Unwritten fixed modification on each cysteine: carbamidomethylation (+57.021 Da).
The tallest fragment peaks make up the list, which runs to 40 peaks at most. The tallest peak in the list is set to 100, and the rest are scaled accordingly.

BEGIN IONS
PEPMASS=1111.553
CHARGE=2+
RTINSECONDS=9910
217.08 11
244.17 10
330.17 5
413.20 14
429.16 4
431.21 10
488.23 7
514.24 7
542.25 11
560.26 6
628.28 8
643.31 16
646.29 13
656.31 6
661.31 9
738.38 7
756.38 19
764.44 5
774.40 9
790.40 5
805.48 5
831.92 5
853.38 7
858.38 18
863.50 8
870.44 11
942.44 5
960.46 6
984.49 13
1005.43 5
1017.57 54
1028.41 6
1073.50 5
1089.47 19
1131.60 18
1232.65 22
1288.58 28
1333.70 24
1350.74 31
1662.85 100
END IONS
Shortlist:
1. SEITEPTMTTNPDFTVTIPK	0.99
Modified residues: none
Monoisotopic mass: 2221.0824 Da
Bond coverage: 10 of 19
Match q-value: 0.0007
Termini: one end was not made by the enzyme
Order not fixed by the main ion series: S1-E2, P6-M8, P12-D13, F14-I18, P19-K20
Fragment ions:
- 244.17: y2
- 805.48: y7
- 1017.57: y9
- 1131.60: y10
- 1232.65: y11
- 1333.70: y12
- 1662.85: y15
- 831.92: y15^2
- 217.08: b2
- 330.17: b3
- 431.21: b4
- 560.26: b5
- 774.40: y14-H2O^2
- 413.20: b4-H2O
- 542.25: b5-H2O
- 1073.50: b10-H2O
- 646.29: internal PTMTTN

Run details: Species in the dataset: Homo sapiens and Toxoplasma gondii RH. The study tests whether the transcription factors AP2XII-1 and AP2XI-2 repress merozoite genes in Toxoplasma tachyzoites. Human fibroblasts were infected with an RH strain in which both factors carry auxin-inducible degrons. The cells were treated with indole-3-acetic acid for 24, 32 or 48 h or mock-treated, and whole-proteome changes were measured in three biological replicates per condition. Sample details: strain: RH AP2XII-1 mAID / AP2XI-2 mAID; material: infected human foreskin fibroblast cells; genotype: AP2XII-1 and AP2XI-2 conditional double knockdown (auxin-inducible degron); treatment: indole-3-acetic acid (AP2 depletion); time: 48 h; medium: DMEM with 10% fetal bovine serum. Enzyme: trypsin. The mass spectrometer used for acquisition was Q Exactive HF.